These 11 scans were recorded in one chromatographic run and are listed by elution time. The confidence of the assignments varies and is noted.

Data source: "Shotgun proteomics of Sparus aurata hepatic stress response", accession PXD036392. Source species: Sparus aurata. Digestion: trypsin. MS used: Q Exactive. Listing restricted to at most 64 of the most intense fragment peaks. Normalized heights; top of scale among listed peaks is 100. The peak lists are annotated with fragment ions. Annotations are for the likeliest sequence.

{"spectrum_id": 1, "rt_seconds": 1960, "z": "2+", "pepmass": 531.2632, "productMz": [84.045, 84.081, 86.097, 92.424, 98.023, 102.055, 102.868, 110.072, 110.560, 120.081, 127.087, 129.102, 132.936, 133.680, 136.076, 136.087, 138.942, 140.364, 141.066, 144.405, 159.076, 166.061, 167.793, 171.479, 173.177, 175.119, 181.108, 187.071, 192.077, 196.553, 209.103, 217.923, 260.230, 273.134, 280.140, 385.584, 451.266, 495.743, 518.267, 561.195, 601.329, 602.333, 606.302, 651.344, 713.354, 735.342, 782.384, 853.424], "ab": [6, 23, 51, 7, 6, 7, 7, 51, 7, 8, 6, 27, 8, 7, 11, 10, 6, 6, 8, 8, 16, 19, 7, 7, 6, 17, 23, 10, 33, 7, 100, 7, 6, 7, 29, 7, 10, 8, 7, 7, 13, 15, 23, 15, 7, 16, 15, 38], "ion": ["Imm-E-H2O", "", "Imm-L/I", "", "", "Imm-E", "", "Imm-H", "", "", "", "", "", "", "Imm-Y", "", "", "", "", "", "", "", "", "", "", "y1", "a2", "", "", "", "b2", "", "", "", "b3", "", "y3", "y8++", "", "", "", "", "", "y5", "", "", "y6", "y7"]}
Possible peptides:
#1 AHAMAEYLR 99%
Precursor error: -0.5 ppm
Share of listed intensity explained: 51%
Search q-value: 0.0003
From protein: Profilin (PFN2, A0A671ULP2)
Position in protein: 127-135
Organism: Sparus aurata
Residues the ladder does not order: A5-E6, Y7-L8

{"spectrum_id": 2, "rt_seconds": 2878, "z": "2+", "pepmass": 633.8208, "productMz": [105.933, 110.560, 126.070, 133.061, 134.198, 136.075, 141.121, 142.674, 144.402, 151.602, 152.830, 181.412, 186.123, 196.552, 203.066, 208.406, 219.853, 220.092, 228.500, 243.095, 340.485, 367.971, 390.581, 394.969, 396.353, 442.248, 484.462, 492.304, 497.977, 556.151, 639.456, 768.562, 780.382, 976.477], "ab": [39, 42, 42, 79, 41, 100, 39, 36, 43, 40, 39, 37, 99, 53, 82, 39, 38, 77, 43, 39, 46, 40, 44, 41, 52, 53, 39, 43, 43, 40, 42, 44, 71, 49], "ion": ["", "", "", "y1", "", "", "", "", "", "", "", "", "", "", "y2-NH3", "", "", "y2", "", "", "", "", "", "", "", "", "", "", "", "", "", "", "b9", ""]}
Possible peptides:
#1 IPAASAGPDPAVSN 60%
#2 something unlisted 40%

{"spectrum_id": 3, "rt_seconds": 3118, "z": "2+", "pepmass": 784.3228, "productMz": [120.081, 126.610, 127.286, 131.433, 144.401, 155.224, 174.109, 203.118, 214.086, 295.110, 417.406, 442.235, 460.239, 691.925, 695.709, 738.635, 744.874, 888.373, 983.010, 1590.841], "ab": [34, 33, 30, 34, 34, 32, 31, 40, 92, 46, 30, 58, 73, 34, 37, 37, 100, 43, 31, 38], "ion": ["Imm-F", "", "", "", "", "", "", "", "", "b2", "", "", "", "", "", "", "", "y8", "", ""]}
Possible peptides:
#1 FM[+15.9949]EQQGFGDDYSK 60%
#2 something unlisted 40%

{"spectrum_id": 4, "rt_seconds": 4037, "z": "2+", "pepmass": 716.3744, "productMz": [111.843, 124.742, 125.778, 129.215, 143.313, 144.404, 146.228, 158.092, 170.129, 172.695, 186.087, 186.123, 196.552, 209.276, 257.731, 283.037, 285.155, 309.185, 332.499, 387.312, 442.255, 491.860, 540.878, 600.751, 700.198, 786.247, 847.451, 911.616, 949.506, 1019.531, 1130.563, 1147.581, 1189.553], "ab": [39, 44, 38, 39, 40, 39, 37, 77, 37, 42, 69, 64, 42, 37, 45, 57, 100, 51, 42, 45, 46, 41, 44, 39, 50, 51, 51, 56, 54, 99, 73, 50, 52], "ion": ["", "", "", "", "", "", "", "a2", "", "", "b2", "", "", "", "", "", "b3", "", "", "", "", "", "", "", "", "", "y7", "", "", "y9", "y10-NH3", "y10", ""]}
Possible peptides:
#1 NAVQATELTSLER 90%
Precursor error: -1.6 ppm
Share of listed intensity explained: 31%
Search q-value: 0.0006
Residues the ladder does not order: N1-A2, A5-T6, E7-R13

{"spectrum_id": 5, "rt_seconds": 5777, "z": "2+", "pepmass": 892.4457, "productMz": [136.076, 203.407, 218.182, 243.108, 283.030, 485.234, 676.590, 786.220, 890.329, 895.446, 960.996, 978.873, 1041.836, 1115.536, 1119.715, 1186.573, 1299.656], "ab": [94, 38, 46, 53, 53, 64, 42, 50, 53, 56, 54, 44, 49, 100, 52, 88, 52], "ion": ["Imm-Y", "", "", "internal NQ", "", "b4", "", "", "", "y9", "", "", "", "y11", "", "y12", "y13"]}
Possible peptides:
#1 LNQELAGYTGGDASFLK 90%
Precursor error: -1.1 ppm
Share of listed intensity explained: 51%
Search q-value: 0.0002
From protein: Sorting and assembly machinery component 50 homolog, like (SAMM50, A0A671VVK7)
Position in protein: 282-298
Organism: Sparus aurata
Residues the ladder does not order: L1-E4, G7-Y8, T9-K17

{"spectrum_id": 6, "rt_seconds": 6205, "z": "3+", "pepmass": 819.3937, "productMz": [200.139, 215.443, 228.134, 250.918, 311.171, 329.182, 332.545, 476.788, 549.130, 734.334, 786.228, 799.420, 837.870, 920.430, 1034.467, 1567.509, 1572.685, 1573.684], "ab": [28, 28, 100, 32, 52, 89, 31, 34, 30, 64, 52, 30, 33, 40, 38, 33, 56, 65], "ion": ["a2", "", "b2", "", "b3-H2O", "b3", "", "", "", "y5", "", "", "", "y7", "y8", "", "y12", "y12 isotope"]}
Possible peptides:
#1 INTLNLNTPYDYNSVMQYHR 45%
#2 LNTLNLNTPYDYNSVMQYHR 45%
Mass alone cannot separate the I and L versions.

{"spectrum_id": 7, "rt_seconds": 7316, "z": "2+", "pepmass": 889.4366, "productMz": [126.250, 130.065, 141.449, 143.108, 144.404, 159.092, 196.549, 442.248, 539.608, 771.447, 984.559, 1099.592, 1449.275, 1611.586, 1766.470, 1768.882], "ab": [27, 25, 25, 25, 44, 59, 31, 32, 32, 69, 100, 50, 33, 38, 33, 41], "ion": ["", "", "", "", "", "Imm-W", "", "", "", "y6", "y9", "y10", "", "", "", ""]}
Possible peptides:
#1 WTNNYDGGVSPLLWR 60%
#2 something unlisted 40%

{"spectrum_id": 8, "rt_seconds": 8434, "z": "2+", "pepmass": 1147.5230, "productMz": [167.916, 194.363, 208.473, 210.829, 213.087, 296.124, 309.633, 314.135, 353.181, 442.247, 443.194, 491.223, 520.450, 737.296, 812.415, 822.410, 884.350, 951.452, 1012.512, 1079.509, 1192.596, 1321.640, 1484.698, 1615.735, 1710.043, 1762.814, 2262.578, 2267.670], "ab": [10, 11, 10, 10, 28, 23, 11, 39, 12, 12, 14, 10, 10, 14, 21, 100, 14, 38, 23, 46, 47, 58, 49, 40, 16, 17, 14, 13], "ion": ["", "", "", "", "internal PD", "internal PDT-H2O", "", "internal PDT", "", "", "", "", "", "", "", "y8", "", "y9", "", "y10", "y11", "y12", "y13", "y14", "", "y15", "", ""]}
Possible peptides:
#1 AFPDTFMYELQEPTSASGFR 90%
Precursor error: -2.0 ppm
Share of listed intensity explained: 68%
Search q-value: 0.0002
From protein: Glycogen [starch] synthase (GYS1, A0A671VQQ0)
Position in protein: 616-635
Organism: Sparus aurata
Residues the ladder does not order: A1-T5, P13-R20

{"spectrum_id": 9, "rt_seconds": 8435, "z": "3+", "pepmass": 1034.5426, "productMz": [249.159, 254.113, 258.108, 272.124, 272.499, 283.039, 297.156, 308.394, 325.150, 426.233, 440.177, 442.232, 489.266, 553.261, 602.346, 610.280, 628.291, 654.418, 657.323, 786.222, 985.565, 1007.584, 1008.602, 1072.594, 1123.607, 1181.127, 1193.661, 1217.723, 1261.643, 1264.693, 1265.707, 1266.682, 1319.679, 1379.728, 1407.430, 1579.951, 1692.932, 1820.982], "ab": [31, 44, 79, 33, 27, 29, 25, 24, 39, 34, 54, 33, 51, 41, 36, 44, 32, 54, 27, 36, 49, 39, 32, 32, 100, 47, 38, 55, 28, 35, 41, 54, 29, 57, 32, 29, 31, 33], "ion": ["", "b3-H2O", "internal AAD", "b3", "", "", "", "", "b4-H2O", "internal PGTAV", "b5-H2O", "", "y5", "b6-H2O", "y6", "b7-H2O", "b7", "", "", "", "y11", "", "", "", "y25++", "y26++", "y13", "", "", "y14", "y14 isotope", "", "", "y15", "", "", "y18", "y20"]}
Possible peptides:
#1 EAAADLGLDPGTAVGASLIDAHAGGLGVIGADVK 90%
Precursor error: +0.6 ppm
Share of listed intensity explained: 60%
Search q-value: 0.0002
From protein: FGGY carbohydrate kinase domain-containing protein (FGGY, A0A671W453)
Position in protein: 269-302
Organism: Sparus aurata
Residues the ladder does not order: E1-A3, A4-G7, P10-V14, G15-A16, S17-I19, H22-A23, G24-V28, G30-K34

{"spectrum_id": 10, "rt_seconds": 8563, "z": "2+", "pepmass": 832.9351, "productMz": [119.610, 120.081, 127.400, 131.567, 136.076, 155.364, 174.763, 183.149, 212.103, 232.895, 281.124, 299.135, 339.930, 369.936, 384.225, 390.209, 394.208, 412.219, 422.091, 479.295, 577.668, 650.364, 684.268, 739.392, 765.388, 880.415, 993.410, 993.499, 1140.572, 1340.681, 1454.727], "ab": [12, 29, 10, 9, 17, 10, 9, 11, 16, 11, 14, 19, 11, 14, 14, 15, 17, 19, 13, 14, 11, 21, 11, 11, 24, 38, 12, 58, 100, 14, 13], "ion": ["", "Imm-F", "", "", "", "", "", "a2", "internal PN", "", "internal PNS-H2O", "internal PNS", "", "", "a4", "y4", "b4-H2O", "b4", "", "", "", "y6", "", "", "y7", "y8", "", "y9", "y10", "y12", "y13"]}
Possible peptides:
#1 IPNSIFIDDFLASGR 99%
Precursor error: -0.8 ppm
Share of listed intensity explained: 71%
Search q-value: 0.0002
From protein: Acetoacetyl-CoA synthetase (AACS, A0A671VLG2)
Position in protein: 255-269
Organism: Sparus aurata
Residues the ladder does not order: I1-P2, F10-L11, A12-R15

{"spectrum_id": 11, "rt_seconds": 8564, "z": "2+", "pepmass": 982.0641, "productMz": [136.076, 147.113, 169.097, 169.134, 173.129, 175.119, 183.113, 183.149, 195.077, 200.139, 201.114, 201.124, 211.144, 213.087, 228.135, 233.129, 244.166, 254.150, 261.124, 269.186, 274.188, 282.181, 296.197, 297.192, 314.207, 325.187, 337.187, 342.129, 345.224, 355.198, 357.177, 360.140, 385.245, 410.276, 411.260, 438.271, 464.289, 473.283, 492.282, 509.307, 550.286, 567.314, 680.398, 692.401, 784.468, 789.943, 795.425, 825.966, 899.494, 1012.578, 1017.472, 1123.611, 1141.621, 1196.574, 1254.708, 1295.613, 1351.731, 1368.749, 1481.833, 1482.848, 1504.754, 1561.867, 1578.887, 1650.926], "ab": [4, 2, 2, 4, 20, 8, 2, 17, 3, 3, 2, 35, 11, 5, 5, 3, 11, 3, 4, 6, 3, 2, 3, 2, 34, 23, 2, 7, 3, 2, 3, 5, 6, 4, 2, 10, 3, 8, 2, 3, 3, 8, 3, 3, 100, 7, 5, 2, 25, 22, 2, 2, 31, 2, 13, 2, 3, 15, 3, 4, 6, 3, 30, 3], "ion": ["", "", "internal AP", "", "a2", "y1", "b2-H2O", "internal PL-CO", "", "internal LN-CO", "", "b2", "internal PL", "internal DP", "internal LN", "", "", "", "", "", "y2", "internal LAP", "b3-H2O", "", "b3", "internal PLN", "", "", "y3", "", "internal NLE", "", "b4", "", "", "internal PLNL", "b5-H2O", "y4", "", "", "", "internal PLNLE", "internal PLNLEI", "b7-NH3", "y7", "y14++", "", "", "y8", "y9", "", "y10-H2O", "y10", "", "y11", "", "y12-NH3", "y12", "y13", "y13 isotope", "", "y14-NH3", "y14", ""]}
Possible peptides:
#1 SLLAPLNLEIDPTIQAVR 99%
Precursor error: -0.7 ppm
Share of listed intensity explained: 83%
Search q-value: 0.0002
Residues the ladder does not order: S1-L2, P12-I14